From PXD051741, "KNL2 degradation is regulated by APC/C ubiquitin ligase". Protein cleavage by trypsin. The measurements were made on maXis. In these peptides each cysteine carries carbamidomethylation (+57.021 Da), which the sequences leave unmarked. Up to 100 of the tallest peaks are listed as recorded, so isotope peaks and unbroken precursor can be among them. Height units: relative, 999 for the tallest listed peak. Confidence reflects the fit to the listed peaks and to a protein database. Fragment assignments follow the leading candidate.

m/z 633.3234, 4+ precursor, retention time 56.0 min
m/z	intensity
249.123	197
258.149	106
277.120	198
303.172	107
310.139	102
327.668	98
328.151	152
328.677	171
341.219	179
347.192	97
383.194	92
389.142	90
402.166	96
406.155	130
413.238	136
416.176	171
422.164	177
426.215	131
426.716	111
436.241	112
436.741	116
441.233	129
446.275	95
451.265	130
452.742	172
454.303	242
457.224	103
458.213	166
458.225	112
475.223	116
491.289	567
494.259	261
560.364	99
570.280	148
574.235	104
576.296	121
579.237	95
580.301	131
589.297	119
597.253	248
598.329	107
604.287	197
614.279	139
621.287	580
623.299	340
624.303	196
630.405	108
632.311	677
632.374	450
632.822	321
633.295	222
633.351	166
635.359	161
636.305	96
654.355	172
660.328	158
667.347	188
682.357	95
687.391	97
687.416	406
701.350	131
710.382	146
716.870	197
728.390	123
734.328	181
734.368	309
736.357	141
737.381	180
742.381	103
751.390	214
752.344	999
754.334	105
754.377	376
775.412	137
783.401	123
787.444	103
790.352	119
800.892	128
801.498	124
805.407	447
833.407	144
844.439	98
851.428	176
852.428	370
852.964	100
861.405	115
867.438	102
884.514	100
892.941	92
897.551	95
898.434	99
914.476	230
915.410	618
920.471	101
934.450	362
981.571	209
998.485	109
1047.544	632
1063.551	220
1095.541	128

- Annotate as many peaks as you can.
  y6 = 752.344 | b9 = 1047.544 | y7 = 915.410 | b5 = 621.287 | b7 = 805.407 | b8 = 934.450 | y5 = 623.299 | b6 = 734.368 | y4 = 494.259 | y5+i = 624.303 | y6-H2O = 734.328 | y7^2 = 458.213 | internal-PET = 328.151 | internal-PETL = 441.233 | b4 = 458.225 | y12^2 = 742.381 | internal-PET-H2O = 310.139 | y3 = 347.192

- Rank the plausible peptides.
  KAEEYLAELKPETLYEEFEAK [0.99]

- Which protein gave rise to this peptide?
  Sucrose synthase (C24_LOCUS22763, A0A5S9Y601), residues 212 to 232 (shared; other genes: 3).